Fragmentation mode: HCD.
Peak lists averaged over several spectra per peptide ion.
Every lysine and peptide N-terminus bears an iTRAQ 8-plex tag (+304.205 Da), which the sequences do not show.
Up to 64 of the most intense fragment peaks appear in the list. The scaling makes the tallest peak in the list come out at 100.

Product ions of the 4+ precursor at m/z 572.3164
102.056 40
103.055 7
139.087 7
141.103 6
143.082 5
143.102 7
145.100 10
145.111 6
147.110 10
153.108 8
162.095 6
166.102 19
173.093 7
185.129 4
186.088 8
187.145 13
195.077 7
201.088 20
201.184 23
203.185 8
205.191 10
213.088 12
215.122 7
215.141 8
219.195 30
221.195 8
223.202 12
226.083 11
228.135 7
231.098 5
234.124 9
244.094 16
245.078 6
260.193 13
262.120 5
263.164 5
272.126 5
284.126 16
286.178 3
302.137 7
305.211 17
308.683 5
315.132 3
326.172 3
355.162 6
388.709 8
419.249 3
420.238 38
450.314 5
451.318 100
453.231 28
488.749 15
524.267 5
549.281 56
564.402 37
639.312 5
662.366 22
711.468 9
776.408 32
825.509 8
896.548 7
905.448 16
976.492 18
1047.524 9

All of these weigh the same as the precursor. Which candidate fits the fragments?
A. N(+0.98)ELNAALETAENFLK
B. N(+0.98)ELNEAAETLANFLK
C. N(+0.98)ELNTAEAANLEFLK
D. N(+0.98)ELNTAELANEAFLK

B: N(+0.98)ELNEAAETLANFLK.

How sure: high
Ion assignments: 451.318 (y1); 549.281 (b2); 102.056 (immonium E); 420.238 (b1); 564.402 (y2); 776.408 (b4); 662.366 (b3); 201.088 (internal-EA); 976.492 (b6); 305.211 (intact tag); 284.126 (internal-AET-H2O); 244.094 (internal-NE); 905.448 (b5); 187.145 (internal-TL-CO); 213.088 (internal-ET-H2O); 226.083 (internal-NE-H2O); 711.468 (y3); 234.124 (internal-NF-CO); 1047.524 (b7); 215.141 (internal-TL); 186.088 (internal-AN); 825.509 (y4); 302.137 (internal-AET); 228.135 (internal-LN); 896.548 (y5); 173.093 (internal-EA-CO); 262.120 (internal-NF); 231.098 (internal-ET); 143.082 (internal-AA); 272.126 (internal-EAA); 185.129 (internal-LA); 286.178 (internal-TLA); 315.132 (internal-NEA)